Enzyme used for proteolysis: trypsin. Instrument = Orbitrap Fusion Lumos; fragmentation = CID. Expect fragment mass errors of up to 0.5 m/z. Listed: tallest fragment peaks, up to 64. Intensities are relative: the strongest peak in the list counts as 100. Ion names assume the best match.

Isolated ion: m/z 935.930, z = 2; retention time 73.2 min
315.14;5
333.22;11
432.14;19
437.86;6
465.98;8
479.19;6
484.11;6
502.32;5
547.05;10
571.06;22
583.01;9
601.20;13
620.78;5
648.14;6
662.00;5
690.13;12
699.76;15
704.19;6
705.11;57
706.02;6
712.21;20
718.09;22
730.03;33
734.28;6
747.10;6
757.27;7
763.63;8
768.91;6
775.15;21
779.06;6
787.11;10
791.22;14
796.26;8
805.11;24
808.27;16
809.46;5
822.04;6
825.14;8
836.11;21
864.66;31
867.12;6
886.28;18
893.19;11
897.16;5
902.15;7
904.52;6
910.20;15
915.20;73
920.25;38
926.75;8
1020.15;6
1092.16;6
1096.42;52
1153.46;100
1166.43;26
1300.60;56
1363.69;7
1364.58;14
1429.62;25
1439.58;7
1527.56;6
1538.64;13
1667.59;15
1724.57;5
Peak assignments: y3 +EGK at 333.22, y4 +V at 432.14, y5 +D at 547.05, y6 +T at 648.14, y7 +G at 705.11, y8 +M at 836.11, y10 +YP at 1096.42, y11 +G at 1153.46, y12 +F at 1300.60, y13 +E at 1429.62, y15++ +GE at 808.27, y16++ +L at 864.66, b6 at 571.06, b7 +F at 718.09, b8 +G at 775.15, b11 +YPM at 1166.43, b14 +GTD at 1439.58, b15 +V at 1538.64, b16 +E at 1667.59, b17 +G at 1724.57, y3-H2O at 315.14, b8-H2O at 757.27, b9-H2O at 920.25, a7 at 690.13, a8 at 747.10, precursor-H2O++ at 926.75, y7 13C at 706.02
Candidate: AALGEEFGYPMGTDVEGK [high]
Elemental formula: C82H123N19O29S
Calculated monoisotopic mass: 1869.8455 Da
Bonds covered: 14 of 17
Precursor neutral mass: 1869.845 Da